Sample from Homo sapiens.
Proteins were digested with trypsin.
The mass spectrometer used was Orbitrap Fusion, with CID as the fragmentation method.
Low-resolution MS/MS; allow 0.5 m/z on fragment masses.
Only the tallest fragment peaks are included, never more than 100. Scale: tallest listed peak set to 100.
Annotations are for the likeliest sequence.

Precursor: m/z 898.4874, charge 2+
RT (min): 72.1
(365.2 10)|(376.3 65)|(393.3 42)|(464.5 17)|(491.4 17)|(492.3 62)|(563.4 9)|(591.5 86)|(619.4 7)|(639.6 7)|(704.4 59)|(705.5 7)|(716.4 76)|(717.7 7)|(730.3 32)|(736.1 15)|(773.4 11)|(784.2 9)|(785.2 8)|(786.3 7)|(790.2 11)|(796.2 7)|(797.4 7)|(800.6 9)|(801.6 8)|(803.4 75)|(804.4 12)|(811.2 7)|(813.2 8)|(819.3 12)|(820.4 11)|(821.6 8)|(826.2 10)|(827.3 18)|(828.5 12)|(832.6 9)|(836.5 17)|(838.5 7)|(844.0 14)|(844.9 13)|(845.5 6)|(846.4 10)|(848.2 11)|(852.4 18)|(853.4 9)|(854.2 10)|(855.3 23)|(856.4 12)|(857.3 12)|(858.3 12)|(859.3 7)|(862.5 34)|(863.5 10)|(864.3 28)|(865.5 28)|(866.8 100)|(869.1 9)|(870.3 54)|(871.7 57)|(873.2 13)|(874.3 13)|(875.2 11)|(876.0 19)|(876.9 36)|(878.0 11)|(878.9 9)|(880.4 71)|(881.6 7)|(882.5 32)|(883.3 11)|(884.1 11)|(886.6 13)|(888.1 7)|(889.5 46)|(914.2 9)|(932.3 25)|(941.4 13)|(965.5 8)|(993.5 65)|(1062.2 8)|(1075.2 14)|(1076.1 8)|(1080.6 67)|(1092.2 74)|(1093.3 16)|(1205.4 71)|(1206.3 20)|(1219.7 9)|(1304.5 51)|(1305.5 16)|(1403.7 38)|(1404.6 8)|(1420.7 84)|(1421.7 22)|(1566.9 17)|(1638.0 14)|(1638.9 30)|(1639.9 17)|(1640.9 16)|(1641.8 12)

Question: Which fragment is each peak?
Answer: a1 = 365.2; y1 = 376.3; b1 = 393.3; a2 = 464.5; y2 = 491.4; b2 = 492.3; a3 = 563.4; b3 = 591.5; y3 = 619.4; b4 = 704.4; b4 isotope = 705.5; y4 = 716.4; y5 = 803.4; y5 isotope = 804.4; b5-H2O = 846.4; b5 = 864.3; parent-H2O(2+) = 889.5; y6 = 932.3; a6 = 965.5; b6 = 993.5; b7 = 1080.6; y7 = 1092.2; y7 isotope = 1093.3; y8 = 1205.4; y8 isotope = 1206.3; y9 = 1304.5; y9 isotope = 1305.5; y10 = 1403.7; y10 isotope = 1404.6; b10 = 1420.7; b10 isotope = 1421.7

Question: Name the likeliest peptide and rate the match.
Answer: [+229.1629]-YVVLC[+57.0215]ESPQDK[+229.1629]
Conf.: confident, 99%